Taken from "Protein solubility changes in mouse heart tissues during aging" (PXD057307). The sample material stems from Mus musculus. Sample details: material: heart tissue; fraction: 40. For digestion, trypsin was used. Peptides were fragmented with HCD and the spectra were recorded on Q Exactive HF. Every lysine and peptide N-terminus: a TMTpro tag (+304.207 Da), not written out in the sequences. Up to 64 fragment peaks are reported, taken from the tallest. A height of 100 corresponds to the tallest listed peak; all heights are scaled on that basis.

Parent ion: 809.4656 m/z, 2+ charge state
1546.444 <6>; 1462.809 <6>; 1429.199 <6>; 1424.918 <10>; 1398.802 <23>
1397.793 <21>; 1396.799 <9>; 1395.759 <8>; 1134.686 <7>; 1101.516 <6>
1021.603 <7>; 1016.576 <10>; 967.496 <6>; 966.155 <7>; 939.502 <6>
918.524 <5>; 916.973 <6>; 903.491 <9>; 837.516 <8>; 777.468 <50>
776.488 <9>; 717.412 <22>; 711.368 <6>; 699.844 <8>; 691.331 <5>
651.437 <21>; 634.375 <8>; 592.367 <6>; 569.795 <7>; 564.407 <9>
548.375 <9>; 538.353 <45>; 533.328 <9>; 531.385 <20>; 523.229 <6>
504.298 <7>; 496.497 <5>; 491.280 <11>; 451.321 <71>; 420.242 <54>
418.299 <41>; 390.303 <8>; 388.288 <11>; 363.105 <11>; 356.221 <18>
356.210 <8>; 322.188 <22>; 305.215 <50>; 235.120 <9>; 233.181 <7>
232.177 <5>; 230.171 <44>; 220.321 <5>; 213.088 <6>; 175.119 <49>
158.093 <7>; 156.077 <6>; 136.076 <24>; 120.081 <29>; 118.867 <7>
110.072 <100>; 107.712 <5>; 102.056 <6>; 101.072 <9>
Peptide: DITM(ox)WLSK [99%]
Chemical formula: C61[13C]14H122N12[15N]4O20S | Theoretical neutral mass: 1616.9093 Da | Share of listed intensity explained: 36% | Bond coverage: 7 of 7 | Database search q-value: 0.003 | Protein: Ryanodine receptor 2 (Ryr2, E9Q401) | Location: 1246-1253
Labelled peaks:
305.22 → intact tag
420.24 → b1
451.32 → y1
533.33 → b2
538.35 → y2
634.38 → b3
651.44 → y3
717.41 → b4-CH4SO
777.47 → precursor-CH4SO^2+
837.52 → y4
903.49 → b5-CH4SO
967.50 → b5
1016.58 → b6-CH4SO
1021.60 → y6-CH4SO
1134.69 → y7-CH4SO